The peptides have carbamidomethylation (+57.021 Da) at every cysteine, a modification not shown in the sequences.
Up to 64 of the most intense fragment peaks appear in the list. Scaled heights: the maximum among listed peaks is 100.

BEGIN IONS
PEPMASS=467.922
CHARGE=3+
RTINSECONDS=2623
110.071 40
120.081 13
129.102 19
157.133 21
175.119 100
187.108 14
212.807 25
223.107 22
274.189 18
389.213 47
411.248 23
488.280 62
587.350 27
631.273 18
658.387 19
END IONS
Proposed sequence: SYKHDIAVVVDR (99%)
Modified residues: none
Formula: C62H100N18O19
Theoretical neutral mass: 1400.7412 Da
Intensity explained: 68%
Backbone bonds with an ion: 5 of 11
Measured neutral mass: 1400.744 Da
Order taken from the database: S1-I6, V10-D11
Fragment assignments:
| m/z | ion |
|---|---|
| 175.119 | y_1 |
| 389.213 | y_3 |
| 488.280 | y_4 |
| 587.350 | y_5 |
| 658.387 | y_6 |
| 223.107 | a_2 |
| 110.071 | immonium H |

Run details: The material is from Microbacterium sp. The sample: strain: Viu2A. Peptides were produced with trypsin as the protease. Acquisition was done on Q Exactive HF.